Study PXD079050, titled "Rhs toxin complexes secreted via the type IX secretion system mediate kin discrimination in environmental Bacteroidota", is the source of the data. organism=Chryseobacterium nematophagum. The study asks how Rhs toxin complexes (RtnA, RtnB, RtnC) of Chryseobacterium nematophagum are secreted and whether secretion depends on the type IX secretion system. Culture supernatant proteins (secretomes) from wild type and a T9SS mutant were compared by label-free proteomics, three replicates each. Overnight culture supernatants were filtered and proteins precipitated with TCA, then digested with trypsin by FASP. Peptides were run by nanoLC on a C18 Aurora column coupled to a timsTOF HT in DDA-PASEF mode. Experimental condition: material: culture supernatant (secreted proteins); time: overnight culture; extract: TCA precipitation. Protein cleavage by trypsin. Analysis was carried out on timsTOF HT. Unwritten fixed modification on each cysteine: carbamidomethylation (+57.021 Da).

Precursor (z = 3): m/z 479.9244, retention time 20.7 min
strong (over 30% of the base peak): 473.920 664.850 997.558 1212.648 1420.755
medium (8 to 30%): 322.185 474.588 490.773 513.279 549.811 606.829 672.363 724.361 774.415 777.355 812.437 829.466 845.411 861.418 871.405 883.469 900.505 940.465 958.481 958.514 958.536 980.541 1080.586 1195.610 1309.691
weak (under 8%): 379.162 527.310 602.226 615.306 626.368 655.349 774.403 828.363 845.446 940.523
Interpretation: QPNTPAGEVVNRR
Confidence: almost certain, 99%
Close rivals: none in contention
Molecular formula: C59H100N22O20 | Calculated monoisotopic mass: 1436.7484 Da | Share of listed intensity explained: 52% | Bond coverage: 6 of 12 | Protein's organism: Chryseobacterium nematophagum
Peak assignments: precursor-H2O+++ (473.920) | y9-NH3++ (490.773) | y4-NH3 (527.310) | y10++ (549.811) | y11++ (606.829) | y12++ (655.349) | b8-H2O (777.355) | y7-NH3 (812.437) | y7 (829.466) | y8-NH3 (883.469) | y8 (900.505) | y9 (997.558) | y10-H2O (1080.586) | y11 (1212.648) | y12 (1309.691)